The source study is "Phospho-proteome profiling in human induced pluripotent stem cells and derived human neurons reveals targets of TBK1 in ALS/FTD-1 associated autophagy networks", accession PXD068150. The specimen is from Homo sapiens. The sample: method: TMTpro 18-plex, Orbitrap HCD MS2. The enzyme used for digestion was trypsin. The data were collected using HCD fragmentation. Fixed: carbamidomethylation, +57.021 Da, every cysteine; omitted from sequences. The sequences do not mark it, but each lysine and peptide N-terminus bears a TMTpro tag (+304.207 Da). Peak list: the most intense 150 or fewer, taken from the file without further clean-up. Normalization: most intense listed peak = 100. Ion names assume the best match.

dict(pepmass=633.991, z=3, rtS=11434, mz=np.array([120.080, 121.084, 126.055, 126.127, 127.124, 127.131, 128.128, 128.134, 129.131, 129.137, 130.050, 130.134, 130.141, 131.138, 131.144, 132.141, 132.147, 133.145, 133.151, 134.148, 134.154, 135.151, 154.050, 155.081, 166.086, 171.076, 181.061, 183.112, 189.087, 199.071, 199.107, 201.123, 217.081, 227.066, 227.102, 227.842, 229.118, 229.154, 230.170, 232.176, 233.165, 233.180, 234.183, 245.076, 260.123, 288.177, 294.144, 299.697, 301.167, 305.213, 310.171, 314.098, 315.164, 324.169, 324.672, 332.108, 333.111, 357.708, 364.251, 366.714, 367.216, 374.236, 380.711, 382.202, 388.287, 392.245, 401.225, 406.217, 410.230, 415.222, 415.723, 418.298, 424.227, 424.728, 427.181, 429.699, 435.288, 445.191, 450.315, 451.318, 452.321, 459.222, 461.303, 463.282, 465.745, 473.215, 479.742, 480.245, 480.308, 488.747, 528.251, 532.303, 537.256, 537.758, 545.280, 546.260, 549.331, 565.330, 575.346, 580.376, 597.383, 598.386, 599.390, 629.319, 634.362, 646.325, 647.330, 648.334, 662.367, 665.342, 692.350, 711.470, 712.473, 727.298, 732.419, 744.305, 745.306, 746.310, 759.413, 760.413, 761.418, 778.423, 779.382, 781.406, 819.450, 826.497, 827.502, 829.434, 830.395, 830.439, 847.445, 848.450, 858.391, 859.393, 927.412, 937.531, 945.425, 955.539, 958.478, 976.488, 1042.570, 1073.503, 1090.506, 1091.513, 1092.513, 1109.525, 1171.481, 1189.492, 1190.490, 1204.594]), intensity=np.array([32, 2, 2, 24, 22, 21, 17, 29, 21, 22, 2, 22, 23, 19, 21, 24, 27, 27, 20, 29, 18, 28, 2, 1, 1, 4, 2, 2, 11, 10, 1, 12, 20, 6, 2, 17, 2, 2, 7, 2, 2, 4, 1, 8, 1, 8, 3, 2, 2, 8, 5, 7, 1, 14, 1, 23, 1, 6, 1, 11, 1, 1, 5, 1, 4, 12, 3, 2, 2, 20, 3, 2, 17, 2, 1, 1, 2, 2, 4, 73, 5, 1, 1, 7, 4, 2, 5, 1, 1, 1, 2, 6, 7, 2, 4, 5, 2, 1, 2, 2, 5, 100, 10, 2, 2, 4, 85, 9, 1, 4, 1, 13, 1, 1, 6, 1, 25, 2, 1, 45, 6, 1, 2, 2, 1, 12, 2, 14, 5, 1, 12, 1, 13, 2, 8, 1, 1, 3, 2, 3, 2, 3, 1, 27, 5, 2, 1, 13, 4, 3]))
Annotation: 451.318 -> y1 +K, 598.386 -> y2 +F, 299.697 -> y2²⁺, 711.470 -> y3 +L, 826.497 -> y4 +D, 955.539 -> y5 +E, 1042.570 -> y6 +S, 392.245 -> b1 +S, 463.282 -> b2 +A, 745.306 -> b4 +S[+79.9663]D, 858.391 -> b5 +L, 945.425 -> b6 +S, 1189.492 -> b8 +ED, 580.376 -> y2-H2O, 937.531 -> y5-H2O, 532.303 -> b3-H3PO4, 647.330 -> b4-H3PO4, 727.298 -> b4-H2O, 760.413 -> b5-H3PO4, 847.445 -> b6-H3PO4, 927.412 -> b6-H2O, 976.488 -> b7-H3PO4, 1091.513 -> b8-H3PO4, 1171.481 -> b8-H2O, 1204.594 -> b9-H3PO4, 364.251 -> a1, 435.288 -> a2, 830.395 -> a5, 183.112 -> LS-H2O internal, 189.087 -> SE-CO internal, 199.071 -> SE-H2O internal, 201.123 -> LS internal, 217.081 -> SE internal, 227.066 -> ED-H2O internal, 229.118 -> DL internal, 245.076 -> ED internal, 314.098 -> SED-H2O internal, 332.108 -> SED internal, 445.191 -> DLSE internal, 120.080 -> imm(F), 305.213 -> cleaved tag, 126.127 -> reporter, 127.124 -> reporter, 127.131 -> reporter, 128.128 -> reporter, 128.134 -> reporter, 129.131 -> reporter, 129.137 -> reporter, 130.134 -> reporter, 130.141 -> reporter, 131.138 -> reporter, 131.144 -> reporter, 132.141 -> reporter, 132.147 -> reporter, 133.145 -> reporter, 133.151 -> reporter, 134.148 -> reporter, 134.154 -> reporter, 135.151 -> reporter, 121.084 -> imm(F)+i, 333.111 -> SED internal+i, 452.321 -> y1+i, 599.390 -> y2+i, 648.334 -> b4-H3PO4+i, 712.473 -> y3+i, 746.310 -> b4+i, 761.418 -> b5-H3PO4+i, 827.502 -> y4+i, 848.450 -> b6-H3PO4+i, 859.393 -> b5+i, 1092.513 -> b8-H3PO4+i, 1190.490 -> b8+i
Proposed peptide: SAS[+79.9663]DLSEDLFK - confident, 98%
PTMs: phosphorylation on S3 | Monoisotopic mass: 1898.9524 Da | Share of listed intensity explained: 80% | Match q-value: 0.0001 | Source protein: RNA polymerase-associated protein RTF1 homolog (RTF1, Q92541) | Position in protein: 650-660 | Neutral mass: 1898.951 Da | Residues the ladder does not order: S3-D4